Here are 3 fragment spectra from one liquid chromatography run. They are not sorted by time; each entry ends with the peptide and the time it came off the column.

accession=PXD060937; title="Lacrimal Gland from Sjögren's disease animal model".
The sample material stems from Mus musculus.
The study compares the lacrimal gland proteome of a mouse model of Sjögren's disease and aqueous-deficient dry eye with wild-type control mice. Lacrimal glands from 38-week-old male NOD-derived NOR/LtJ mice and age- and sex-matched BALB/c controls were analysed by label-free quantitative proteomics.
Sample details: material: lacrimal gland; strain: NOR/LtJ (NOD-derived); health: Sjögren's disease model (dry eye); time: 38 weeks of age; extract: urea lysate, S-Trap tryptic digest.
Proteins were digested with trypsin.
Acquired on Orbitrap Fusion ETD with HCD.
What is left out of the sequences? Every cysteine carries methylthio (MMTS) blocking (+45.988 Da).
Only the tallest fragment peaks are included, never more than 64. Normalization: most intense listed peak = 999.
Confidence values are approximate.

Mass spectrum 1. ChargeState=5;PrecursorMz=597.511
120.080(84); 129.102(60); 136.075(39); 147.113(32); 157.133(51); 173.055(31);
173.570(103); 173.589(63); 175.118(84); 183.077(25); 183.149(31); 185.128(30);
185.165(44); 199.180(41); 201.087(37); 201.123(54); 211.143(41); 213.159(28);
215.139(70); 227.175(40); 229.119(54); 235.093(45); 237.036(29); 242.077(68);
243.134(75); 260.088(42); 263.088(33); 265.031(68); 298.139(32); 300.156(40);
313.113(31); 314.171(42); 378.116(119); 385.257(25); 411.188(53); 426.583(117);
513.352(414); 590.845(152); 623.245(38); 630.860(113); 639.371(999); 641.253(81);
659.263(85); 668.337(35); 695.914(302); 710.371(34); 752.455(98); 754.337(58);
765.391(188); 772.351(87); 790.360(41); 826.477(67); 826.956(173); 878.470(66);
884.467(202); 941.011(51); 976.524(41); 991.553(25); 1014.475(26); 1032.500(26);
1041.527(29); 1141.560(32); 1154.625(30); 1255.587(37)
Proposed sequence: DGSASGTTLLEALDCILPPTRPTDKPLR
Chance of being right: 0.99
Other contenders: -
Peak labels:
y1 +R 175.118
y3 +PL 385.257
y4 +K 513.352
y7 +PTD 826.477
y10++ +PTR 590.845
y11++ +P 639.371
y11+++ 426.583
y12++ +L 695.914
y13++ +I 752.455
y14++ +C 826.956
y15++ +D 884.467
y16++ +L 941.011
y17++ +A 976.524
b2 +DG 173.055
b3 +S 260.088
b9 790.360
y11-NH3++ 630.860
b3-H2O 242.077
b4-H2O 313.113
b8-H2O 659.263
b9-H2O 772.351
b11-H2O 1014.475
internal-AL-CO 157.133
internal-EA-H2O 183.077
internal-LP-CO 183.149
internal-AL 185.128
internal-LL-CO 199.180
internal-EA 201.087
internal-LD-CO 201.123
internal-LP 211.143
internal-TL 215.139
internal-LL 227.175
internal-LD 229.119
internal-CI-CO 235.093
internal-DC-CO 237.036
internal-LE 243.134
internal-CI 263.088
internal-DC 265.031
internal-ALD 300.156
internal-LEA 314.171
internal-LDC 378.116
internal-PTRPTD 668.337
tR = 89.9 min

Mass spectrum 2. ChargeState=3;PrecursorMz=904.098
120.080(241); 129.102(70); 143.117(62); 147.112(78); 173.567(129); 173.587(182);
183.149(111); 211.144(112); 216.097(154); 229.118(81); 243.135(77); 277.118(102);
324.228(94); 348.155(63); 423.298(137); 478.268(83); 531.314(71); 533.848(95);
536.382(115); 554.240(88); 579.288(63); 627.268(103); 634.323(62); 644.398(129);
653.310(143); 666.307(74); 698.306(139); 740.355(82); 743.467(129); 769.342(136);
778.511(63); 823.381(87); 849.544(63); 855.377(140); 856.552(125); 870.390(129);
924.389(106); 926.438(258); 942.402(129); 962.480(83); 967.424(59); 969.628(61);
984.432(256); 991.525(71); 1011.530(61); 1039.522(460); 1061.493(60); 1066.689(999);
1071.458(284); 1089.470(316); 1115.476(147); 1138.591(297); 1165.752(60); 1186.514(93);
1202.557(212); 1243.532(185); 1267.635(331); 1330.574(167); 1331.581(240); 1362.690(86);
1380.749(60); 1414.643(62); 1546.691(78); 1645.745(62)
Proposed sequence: FEALAAHDALVELSGAMNTAACSLMK
Chance of being right: 0.99
Other contenders: -
Peak labels:
y1 +K 147.112
y4 +SLM 478.268
y5 +C 627.268
y6 +A 698.306
y7 +A 769.342
y8 +T 870.390
y9 +N 984.432
y10 +M 1115.476
y11 +A 1186.514
y12 +G 1243.532
y13 +S 1330.574
b2 +FE 277.118
b3 +A 348.155
b9 926.438
b10 +L 1039.522
b11 +V 1138.591
b12 +E 1267.635
b12++ 634.323
y1-H2O 129.102
a10 1011.530
internal-SGA 216.097
immonium F 120.080
y13 13C 1331.581
tR = 101.4 min

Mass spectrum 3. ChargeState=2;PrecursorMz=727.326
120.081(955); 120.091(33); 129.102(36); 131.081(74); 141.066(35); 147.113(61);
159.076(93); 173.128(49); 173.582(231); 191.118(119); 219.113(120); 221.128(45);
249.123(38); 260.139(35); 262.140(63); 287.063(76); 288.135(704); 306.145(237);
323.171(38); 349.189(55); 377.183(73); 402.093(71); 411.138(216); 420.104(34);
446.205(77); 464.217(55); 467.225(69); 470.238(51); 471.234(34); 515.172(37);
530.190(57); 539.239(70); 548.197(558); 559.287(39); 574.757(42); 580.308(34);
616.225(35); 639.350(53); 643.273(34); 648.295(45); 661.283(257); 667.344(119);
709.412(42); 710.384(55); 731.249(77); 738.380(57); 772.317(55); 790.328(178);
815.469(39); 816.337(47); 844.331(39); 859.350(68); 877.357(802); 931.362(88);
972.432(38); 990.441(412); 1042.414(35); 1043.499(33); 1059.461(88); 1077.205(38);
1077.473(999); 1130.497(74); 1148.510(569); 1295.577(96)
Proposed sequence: GTFASLSELHCDK
Chance of being right: 0.99
Other contenders: -
Peak labels:
y1 +K 147.113
y2 +D 262.140
y3 +C 411.138
y4 +H 548.197
y5 +L 661.283
y6 +E 790.328
y7 +S 877.357
y8 +L 990.441
y9 +S 1077.473
y9++ 539.239
y10 +A 1148.510
y10++ 574.757
y11 +F 1295.577
y11++ 648.295
b2 +GT 159.076
b3 +F 306.145
b4 +A 377.183
b5 +S 464.217
y1-H2O 129.102
y4-H2O 530.190
y5-H2O 643.273
y6-H2O 772.317
y7-H2O 859.350
y8-H2O 972.432
y9-H2O 1059.461
y10-H2O 1130.497
b2-H2O 141.066
b3-H2O 288.135
b5-H2O 446.205
b6-H2O 559.287
a2 131.081
a4 349.189
internal-FA-CO 191.118
internal-FA 219.113
internal-TF-CO 221.128
internal-TF 249.123
internal-HC 287.063
internal-HCD 402.093
internal-SELH 467.225
internal-LHCD 515.172
immonium F 120.081
tR = 56.6 min